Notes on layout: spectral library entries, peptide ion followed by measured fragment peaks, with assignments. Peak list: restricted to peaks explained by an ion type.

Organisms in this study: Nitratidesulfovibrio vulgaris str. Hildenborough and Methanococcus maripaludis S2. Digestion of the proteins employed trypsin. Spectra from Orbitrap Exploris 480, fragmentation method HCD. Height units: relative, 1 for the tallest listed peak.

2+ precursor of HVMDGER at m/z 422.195
110.072 (int. 0.80) imm H | 112.088 (int. 0.02) imm R-17 | 158.093 (int. 0.04) y1-17 | 175.120 (int. 0.15) y1 | 187.072 (int. 0.01) internal-GE |
209.141 (int. 0.66) a2 | 237.136 (int. 0.29) b2 | 302.101 (int. 0.01) internal-DGE | 344.158 (int. 0.02) y3-17 | 350.167 (int. 0.07) b3-18 |
361.185 (int. 0.40) y3 | 368.177 (int. 0.01) b3 | 413.191 (int. 0.02) precursor-18^2+ | 433.141 (int. 0.01) internal-MDGE | 459.187 (int. 0.02) y4-17 |
476.211 (int. 0.09) y4 | 483.208 (int. 0.04) b4 | 540.225 (int. 0.01) b5 | 589.237 (int. 0.01) y5-18 | 590.226 (int. 0.04) y5-17 |
607.253 (int. 1.00) y5 | 706.322 (int. 0.67) y6
How sure: 0.99

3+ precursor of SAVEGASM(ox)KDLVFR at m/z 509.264
102.056 (int. 0.04) imm E | 120.081 (int. 0.04) imm F | 131.082 (int. 1.00) a2 | 143.118 (int. 0.14) internal-AV-28 | 159.077 (int. 0.65) b2 |
171.114 (int. 0.06) internal-AV | 175.119 (int. 0.18) y1 | 187.072 (int. 0.04) internal-EG | 201.124 (int. 0.22) internal-VE-28 | 216.099 (int. 0.04) internal-GAS |
229.119 (int. 0.18) internal-VE | 258.112 (int. 0.03) internal-EGA | 258.146 (int. 0.15) b3 | 286.141 (int. 0.07) internal-VEG | 322.189 (int. 0.14) y2 |
389.236 (int. 0.05) y6^2+ | 421.258 (int. 0.13) y3 | 430.756 (int. 0.07) y7-64^2+ | 462.754 (int. 0.09) y7^2+ | 474.273 (int. 0.11) y8-64^2+ |
506.270 (int. 0.22) y8^2+ | 534.342 (int. 0.25) y4 | 538.301 (int. 0.63) y10-64^2+ | 541.790 (int. 0.12) y9^2+ | 561.298 (int. 0.07) y10-18^2+ |
570.300 (int. 0.82) y10^2+ | 602.822 (int. 0.62) y11-64^2+ | 625.816 (int. 0.44) y11-18^2+ | 634.822 (int. 0.88) y11^2+ | 649.372 (int. 0.34) y5 |
652.357 (int. 0.43) y12-64^2+ | 684.356 (int. 0.58) y12^2+ | 719.876 (int. 0.05) y13^2+ | 720.377 (int. 0.05) y13^2+ iso1 | 777.467 (int. 0.26) y6 |
860.498 (int. 0.10) y7-64 | 924.507 (int. 0.06) y7 | 947.539 (int. 0.13) y8-64 | 1011.534 (int. 0.11) y8 | 1075.588 (int. 0.10) y10-64 |
1139.595 (int. 0.08) y10
How sure: 0.99

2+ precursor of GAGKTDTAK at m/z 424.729
101.071 (int. 0.54) a2 | 129.066 (int. 0.37) b2 | 129.103 (int. 1.00) y1-18 | 130.087 (int. 0.34) y1-17 | 147.113 (int. 0.62) y1 |
186.089 (int. 0.05) b3 | 186.124 (int. 0.40) internal-GK | 200.140 (int. 0.03) y2-18 | 209.104 (int. 0.10) y4-17^2+ | 218.151 (int. 0.15) y2 |
257.162 (int. 0.03) internal-AGK | 296.173 (int. 0.08) b4-18 | 314.184 (int. 0.06) b4 | 318.130 (int. 0.04) internal-TDT | 319.199 (int. 0.42) y3 |
323.675 (int. 0.04) y6-17^2+ | 332.188 (int. 0.13) y6^2+ | 351.694 (int. 0.16) y7-18^2+ | 360.700 (int. 0.72) y7^2+ | 387.217 (int. 0.03) y8-18^2+ |
389.169 (int. 0.04) internal-TDTA | 396.218 (int. 0.46) y8^2+ | 402.202 (int. 0.08) internal-GKTD | 415.230 (int. 0.06) b5 | 415.722 (int. 0.17) precursor-18^2+ |
434.224 (int. 0.12) y4 | 512.247 (int. 0.07) b6-18 | 517.262 (int. 0.12) y5-18 | 530.259 (int. 0.29) b6 | 535.274 (int. 0.89) y5 |
613.299 (int. 0.11) b7-18 | 631.306 (int. 0.16) b7 | 663.371 (int. 0.17) y6 | 674.347 (int. 0.04) a8 | 702.350 (int. 0.27) b8 |
703.362 (int. 0.07) y7-17 | 720.391 (int. 0.97) y7
How sure: 0.99

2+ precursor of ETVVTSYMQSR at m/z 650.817
102.056 (int. 0.01) a1 | 171.150 (int. 0.07) internal-VV-28 | 173.129 (int. 0.03) internal-TV-28 | 175.119 (int. 0.05) y1 | 199.145 (int. 0.04) internal-VV |
201.124 (int. 0.07) internal-TV | 203.103 (int. 0.07) a2 | 213.088 (int. 0.26) b2-18 | 231.098 (int. 0.14) b2 | 262.152 (int. 0.04) y2 |
282.183 (int. 0.01) internal-TVV-18 | 300.193 (int. 0.03) internal-TVV | 312.156 (int. 0.33) b3-18 | 330.167 (int. 0.16) b3 | 334.142 (int. 0.01) internal-TSY-18 |
352.154 (int. 0.01) internal-TSY | 373.184 (int. 0.02) y3-17 | 390.213 (int. 0.05) y3 | 401.240 (int. 0.02) a4 | 411.226 (int. 0.05) b4-18 |
429.236 (int. 0.03) b4 | 436.702 (int. 0.01) y7^2+ | 477.230 (int. 0.02) y8-18^2+ | 504.223 (int. 0.01) y4-17 | 512.268 (int. 0.05) b5-18 |
521.252 (int. 0.13) y4 | 526.765 (int. 0.02) y9-18^2+ | 599.306 (int. 0.04) b6-18 | 667.289 (int. 0.01) y5-17 | 684.315 (int. 0.18) y5 |
753.340 (int. 0.02) y6-18 | 771.348 (int. 0.44) y6 | 854.390 (int. 0.03) y7-18 | 872.397 (int. 1.00) y7 | 953.457 (int. 0.03) y8-18 |
971.465 (int. 0.46) y8 | 1070.533 (int. 0.13) y9
How sure: 0.99

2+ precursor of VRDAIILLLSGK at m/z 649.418
129.103 (int. 0.47) y1-18 | 130.087 (int. 0.13) y1-17 | 147.113 (int. 0.25) y1 | 157.134 (int. 0.09) internal-AI-28 | 185.129 (int. 0.07) internal-AI |
186.124 (int. 0.10) y2-18 | 199.181 (int. 0.13) internal-II-28 | 204.135 (int. 0.43) y2 | 227.177 (int. 0.16) internal-II | 239.152 (int. 0.06) b2-17 |
291.167 (int. 0.74) y3 | 334.711 (int. 0.06) b6^2+ | 371.204 (int. 0.07) b3 | 391.252 (int. 0.21) b7^2+ | 404.253 (int. 0.33) y4 |
447.795 (int. 0.16) b8^2+ | 517.336 (int. 0.18) y5 | 555.328 (int. 0.15) b5 | 630.422 (int. 0.13) y6 | 640.415 (int. 0.24) precursor-18^2+ |
668.412 (int. 0.45) b6 | 781.498 (int. 0.81) b7 | 866.585 (int. 0.17) a8 | 894.582 (int. 1.00) b8 | 979.672 (int. 0.20) a9 |
1007.665 (int. 0.61) b9 | 1042.656 (int. 0.10) y10 | 1066.706 (int. 0.07) a10 | 1094.696 (int. 0.32) b10 | 1151.725 (int. 0.22) b11
How sure: 0.99

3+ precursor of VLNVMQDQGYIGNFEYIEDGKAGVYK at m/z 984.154
129.102 (int. 0.13) y1-18 | 136.076 (int. 0.20) imm Y | 147.113 (int. 0.11) y1 | 185.165 (int. 0.33) a2 | 186.124 (int. 0.40) internal-GK |
200.140 (int. 0.10) internal-KA | 213.160 (int. 0.34) b2 | 214.119 (int. 0.24) internal-NV | 228.135 (int. 0.31) internal-LN | 310.176 (int. 0.24) y2 |
327.203 (int. 1.00) b3 | 345.160 (int. 0.17) internal-NVM | 398.277 (int. 0.29) a4 | 426.272 (int. 0.36) b4 | 458.244 (int. 0.12) internal-LNVM |
466.267 (int. 0.13) y4 | 537.305 (int. 0.18) y5 | 668.342 (int. 0.13) b6-17 | 685.372 (int. 0.28) b6 | 722.420 (int. 0.29) y7 |
837.449 (int. 0.16) y8 | 845.409 (int. 0.13) y15^2+ | 845.914 (int. 0.17) y15^2+ iso1 | 901.960 (int. 0.10) y16^2+ | 902.455 (int. 0.16) y16^2+ iso1 |
966.488 (int. 0.33) y9 | 1012.001 (int. 0.15) y18^2+ | 1012.501 (int. 0.25) y18^2+ iso1 | 1079.571 (int. 0.20) y10 | 1133.547 (int. 0.11) y20^2+ |
1134.041 (int. 0.29) y20^2+ iso1 | 1189.064 (int. 0.20) y21-17^2+ | 1197.577 (int. 0.09) y21^2+ | 1198.068 (int. 0.18) y21^2+ iso1 | 1242.632 (int. 0.25) y11 |
1263.095 (int. 0.11) y22^2+ | 1371.680 (int. 0.14) y12 | 1689.816 (int. 0.17) y15 | 1690.816 (int. 0.25) y15 iso1 | 1691.798 (int. 0.10) b15-17
How sure: 0.99